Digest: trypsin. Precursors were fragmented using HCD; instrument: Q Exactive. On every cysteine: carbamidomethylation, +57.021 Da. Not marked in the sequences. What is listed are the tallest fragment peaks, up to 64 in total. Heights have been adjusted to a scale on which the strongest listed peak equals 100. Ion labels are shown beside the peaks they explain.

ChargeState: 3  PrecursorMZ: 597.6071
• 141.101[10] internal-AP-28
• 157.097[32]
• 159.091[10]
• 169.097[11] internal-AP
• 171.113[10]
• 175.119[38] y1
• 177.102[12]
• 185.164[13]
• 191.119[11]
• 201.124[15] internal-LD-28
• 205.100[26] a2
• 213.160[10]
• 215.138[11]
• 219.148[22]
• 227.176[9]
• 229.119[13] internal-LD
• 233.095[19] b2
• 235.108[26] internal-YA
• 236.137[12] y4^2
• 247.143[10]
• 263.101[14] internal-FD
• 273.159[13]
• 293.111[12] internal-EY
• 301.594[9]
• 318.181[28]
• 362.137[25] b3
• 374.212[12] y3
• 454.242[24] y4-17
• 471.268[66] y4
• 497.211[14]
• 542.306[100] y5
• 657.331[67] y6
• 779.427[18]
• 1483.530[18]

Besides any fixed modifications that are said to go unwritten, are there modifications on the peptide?
Nope.

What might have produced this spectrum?
TMEYAFDYLDAPAQR
Estimated confidence: very high

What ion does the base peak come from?
m/z 542.306: y5, the last 5 residues (APAQR), charge 1+.

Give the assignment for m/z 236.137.
m/z 236.137 = y4^2; the last 4 residues (PAQR), charge 2+.

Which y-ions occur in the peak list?
y1, y3, y4, y5 and y6.